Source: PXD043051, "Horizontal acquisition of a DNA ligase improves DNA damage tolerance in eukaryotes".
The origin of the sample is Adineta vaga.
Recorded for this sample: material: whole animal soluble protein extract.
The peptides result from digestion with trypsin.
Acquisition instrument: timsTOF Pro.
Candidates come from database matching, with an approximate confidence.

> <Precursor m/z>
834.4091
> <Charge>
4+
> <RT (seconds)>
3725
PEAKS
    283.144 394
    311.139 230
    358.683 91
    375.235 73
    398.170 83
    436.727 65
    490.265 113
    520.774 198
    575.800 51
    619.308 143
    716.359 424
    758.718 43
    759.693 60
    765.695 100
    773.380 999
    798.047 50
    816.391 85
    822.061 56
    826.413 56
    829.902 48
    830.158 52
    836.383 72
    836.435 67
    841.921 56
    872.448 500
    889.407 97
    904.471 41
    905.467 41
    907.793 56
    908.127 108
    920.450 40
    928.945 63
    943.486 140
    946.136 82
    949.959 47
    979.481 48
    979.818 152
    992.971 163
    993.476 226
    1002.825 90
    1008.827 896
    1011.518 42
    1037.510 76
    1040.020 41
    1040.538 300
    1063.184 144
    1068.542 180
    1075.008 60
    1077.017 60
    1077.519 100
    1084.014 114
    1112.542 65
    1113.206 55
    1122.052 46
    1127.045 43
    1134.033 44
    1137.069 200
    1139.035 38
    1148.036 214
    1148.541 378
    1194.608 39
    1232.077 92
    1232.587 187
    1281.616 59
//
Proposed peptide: unknown
Neutral mass: 3333.607 Da